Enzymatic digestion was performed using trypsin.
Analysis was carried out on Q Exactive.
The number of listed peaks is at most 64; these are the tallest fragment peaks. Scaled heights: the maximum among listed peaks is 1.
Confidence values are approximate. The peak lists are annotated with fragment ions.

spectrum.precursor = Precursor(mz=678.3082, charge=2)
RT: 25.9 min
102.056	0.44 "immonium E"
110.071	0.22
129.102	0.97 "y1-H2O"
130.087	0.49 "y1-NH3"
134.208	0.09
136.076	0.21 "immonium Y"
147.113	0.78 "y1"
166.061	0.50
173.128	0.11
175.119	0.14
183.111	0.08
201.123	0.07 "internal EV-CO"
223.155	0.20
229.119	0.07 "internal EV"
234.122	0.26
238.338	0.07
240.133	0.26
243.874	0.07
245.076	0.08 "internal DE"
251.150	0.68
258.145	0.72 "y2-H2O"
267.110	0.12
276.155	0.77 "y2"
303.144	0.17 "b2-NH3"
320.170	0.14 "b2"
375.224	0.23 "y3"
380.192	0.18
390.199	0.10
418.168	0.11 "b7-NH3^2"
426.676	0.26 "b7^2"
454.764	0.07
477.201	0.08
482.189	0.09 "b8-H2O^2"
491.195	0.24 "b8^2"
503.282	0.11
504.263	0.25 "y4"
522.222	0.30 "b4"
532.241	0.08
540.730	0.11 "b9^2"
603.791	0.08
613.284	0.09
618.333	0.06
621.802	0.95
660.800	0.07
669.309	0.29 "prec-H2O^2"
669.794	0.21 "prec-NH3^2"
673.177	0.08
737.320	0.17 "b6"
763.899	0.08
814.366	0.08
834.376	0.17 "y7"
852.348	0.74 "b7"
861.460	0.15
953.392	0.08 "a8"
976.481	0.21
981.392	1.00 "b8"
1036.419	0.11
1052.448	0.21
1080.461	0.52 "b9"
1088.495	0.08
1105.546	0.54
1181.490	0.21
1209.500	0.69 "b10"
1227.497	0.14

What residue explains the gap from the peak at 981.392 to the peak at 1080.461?
gap=99.069; residue=valine (V); residue mass=99.068

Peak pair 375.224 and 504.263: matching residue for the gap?
The match is glutamate (E): gap 129.039, residue mass 129.043.

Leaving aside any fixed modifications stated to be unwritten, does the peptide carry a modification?
No modifications to list.

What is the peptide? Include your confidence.
YRSDSQDEVEK [99%]

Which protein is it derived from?
Mitochondrial fission regulator 1 (MTFR1, Q15390, Homo sapiens), residues 286 to 296.

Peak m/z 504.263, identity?
m/z 504.263 is assigned as y4, that is, the last 4 residues (EVEK), charge 1+.

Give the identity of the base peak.
Ion: b8. m/z: 981.392. Corresponds to the first 8 residues (YRSDSQDE), charge 1+.